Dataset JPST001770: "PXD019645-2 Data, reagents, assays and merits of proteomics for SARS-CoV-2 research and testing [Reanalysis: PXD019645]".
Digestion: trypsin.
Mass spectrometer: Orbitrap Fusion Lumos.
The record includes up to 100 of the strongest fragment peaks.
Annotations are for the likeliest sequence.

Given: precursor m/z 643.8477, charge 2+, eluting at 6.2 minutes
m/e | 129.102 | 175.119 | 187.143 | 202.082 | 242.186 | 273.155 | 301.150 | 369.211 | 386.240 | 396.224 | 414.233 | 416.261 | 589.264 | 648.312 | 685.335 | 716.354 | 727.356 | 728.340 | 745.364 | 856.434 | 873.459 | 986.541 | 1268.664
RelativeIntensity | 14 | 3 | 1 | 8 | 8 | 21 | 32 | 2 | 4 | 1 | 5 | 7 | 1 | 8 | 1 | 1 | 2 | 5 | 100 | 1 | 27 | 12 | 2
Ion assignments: 175.119 is y1, 202.082 is b3, 242.186 is IK internal, 273.155 is a4, 301.150 is b4, 386.240 is a5, 396.224 is b5-H2O, 414.233 is b5, 648.312 is y6, 727.356 is y7-H2O, 728.340 is y7-NH3, 745.364 is y7, 856.434 is y8-NH3, 873.459 is y8, 986.541 is y9
ID: SGGVIKPPAMSSR, 0.99
Molecular formula: C54H95N17O17S | Precursor error: -0.3 ppm | Explained intensity: 89% | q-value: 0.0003